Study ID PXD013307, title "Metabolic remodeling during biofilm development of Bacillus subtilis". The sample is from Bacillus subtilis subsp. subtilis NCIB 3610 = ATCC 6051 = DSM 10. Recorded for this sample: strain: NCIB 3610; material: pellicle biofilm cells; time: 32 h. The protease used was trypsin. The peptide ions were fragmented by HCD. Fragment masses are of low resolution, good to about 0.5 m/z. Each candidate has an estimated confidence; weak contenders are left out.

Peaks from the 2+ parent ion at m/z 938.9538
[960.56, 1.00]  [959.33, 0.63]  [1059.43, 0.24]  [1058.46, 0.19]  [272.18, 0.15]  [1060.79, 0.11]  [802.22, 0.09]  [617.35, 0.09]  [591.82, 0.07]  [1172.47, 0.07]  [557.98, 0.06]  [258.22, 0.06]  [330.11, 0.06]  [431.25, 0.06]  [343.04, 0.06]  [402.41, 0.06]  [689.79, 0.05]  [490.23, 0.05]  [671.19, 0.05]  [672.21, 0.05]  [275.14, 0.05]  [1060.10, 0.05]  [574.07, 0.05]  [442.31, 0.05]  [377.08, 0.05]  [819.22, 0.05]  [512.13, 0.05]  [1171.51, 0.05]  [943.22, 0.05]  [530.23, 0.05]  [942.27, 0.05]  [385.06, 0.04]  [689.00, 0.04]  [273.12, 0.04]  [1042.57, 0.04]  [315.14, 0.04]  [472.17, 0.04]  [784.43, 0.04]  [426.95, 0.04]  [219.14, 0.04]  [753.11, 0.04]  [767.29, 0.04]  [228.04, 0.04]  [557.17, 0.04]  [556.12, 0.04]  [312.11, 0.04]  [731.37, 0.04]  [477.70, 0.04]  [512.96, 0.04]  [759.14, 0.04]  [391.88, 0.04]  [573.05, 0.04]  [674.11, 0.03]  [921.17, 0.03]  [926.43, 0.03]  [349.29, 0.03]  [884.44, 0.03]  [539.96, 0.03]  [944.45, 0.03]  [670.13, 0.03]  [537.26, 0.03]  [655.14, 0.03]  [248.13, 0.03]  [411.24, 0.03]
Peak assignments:
530.23	y4
617.35	y5
731.37	y6
959.33	y8
1058.46	y9
1171.51	y10
330.11	b4
819.22	b8
272.18	y2-NH3
312.11	b4-H2O
802.22	b8-NH3
Potential peptides:
1) GSGQFDNIVPMNSQINR - 0.99
Modifications: none | Calculated monoisotopic mass: 1875.8897 Da | Bonds covered: 7 of 16 | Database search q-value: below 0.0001 | Protein match: Toxin YeeF (yeeF, O31506) | Protein's organism: Bacillus subtilis | Precursor neutral mass: 1875.893 Da | Order not shown by the fragments: G1-Q4, F5-N7, P10-M11, Q14-R17